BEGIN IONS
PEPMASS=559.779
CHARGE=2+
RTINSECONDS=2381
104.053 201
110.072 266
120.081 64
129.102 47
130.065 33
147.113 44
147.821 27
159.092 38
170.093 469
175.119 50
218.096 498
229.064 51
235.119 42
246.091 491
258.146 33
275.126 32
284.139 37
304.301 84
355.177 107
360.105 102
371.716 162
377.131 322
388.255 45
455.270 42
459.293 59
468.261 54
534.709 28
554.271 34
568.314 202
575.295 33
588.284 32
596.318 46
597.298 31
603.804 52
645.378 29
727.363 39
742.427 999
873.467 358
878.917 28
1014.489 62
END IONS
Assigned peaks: 147.113 y1+ +K; 388.255 y3+ +LQ; 459.293 y4+ +A; 645.378 y5+ +W; 742.427 y6+ +P; 371.716 y6++; 873.467 y7+ +M; 246.091 b2+ +NM; 377.131 b3+ +M; 129.102 y1-H2O+; 258.146 y2-NH3+; 229.064 b2-NH3+; 360.105 b3-NH3+; 218.096 a2+; 284.139 int. PW; 355.177 int. PWA; 468.261 int. PWAL; 596.318 int. PWALQ; 104.053 imm(M); 159.092 imm(W)
Sequence: NMMPWALQK
Estimated confidence: 0.99
PTMs: none
Chemical formula: C50H79N13O12S2
Cleavages seen: 6 of 8

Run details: Organism(s): Homo sapiens. Recorded for this sample: strain: U2OS; material: cells; method: Q Exactive HF; fraction: F6. Enzymatic digestion was performed using trypsin. Fragmentation = HCD.